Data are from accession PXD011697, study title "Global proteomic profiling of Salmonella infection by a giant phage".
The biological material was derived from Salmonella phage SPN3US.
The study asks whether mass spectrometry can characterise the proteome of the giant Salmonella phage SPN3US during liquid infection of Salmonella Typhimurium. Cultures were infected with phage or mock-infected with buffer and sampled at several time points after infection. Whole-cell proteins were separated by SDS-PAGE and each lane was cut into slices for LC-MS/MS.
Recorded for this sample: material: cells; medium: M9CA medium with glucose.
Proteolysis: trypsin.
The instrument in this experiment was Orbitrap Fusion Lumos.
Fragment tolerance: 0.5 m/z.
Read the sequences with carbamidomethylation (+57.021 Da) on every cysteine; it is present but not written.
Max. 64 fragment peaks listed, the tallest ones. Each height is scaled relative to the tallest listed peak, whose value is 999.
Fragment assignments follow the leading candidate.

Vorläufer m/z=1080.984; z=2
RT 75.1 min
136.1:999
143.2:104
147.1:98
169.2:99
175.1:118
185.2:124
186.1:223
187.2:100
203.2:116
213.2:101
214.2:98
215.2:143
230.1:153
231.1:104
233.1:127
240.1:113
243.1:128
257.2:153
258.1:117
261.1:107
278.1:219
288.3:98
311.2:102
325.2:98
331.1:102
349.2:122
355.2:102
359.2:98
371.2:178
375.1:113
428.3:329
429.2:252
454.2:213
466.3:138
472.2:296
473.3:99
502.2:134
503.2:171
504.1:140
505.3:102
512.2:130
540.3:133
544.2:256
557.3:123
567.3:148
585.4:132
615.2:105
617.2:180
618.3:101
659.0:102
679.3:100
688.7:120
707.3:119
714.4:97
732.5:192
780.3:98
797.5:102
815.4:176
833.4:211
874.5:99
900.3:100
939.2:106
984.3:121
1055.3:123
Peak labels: 203.2 is y2+ +AL; 900.3 is y8+; 243.1 is b2+ +LE; 371.2 is b3+ +Q; 472.2 is b4+ +T; 585.4 is b5+ +L; 732.5 is b6+ +M[+15.9949]; 833.4 is b7+ +T; 185.2 is y2-H2O+; 454.2 is b4-H2O+; 567.3 is b5-H2O+; 714.4 is b6-H2O+; 815.4 is b7-H2O+; 215.2 is a2+; 557.3 is a5+; 136.1 is imm. Y; 473.3 is b4+ isotope
Potential peptides:
* LEQTLM[+15.9949]TPDTDDYYNAAAL (confidence 90%)
Modifications: oxidation on M6; Formula: C93H141N21O36S; Matched intensity: 36%